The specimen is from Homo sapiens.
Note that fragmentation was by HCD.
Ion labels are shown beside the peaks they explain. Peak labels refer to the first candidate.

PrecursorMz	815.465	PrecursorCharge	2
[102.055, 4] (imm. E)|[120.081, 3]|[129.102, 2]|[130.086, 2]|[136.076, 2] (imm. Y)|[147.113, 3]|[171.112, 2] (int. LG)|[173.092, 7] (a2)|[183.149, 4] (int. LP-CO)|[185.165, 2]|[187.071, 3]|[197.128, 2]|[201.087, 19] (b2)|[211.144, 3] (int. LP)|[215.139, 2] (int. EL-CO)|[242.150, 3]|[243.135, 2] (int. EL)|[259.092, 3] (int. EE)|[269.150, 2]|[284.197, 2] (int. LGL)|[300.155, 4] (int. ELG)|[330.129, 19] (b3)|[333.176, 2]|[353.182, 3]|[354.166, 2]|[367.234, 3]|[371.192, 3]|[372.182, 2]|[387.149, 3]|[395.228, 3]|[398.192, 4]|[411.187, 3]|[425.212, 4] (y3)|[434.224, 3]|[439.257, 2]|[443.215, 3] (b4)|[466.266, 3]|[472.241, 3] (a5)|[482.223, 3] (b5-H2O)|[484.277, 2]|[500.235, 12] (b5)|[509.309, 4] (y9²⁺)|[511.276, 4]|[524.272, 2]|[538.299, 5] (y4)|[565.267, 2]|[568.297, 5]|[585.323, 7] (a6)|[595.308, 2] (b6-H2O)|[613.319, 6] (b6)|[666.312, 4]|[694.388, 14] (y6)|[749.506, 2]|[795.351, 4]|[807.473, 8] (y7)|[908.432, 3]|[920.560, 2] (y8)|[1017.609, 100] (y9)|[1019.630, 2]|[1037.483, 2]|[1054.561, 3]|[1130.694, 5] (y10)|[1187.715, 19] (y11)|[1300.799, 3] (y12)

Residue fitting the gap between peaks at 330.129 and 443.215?
The match is leucine or isoleucine (L/I): gap 113.086, residue mass 113.084.

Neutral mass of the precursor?
Using (m/z − 1.00728) × 2, the mass is 1628.915 Da.

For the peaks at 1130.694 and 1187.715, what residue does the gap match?
The spacing comes out at 57.021. That corresponds to glycine (G), residue mass 57.021.

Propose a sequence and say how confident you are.
AEELGLPILGVLRSY (prob. 99%)

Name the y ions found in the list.
y3, y4, y6, y7, y8, y9, y10, y11 and y12.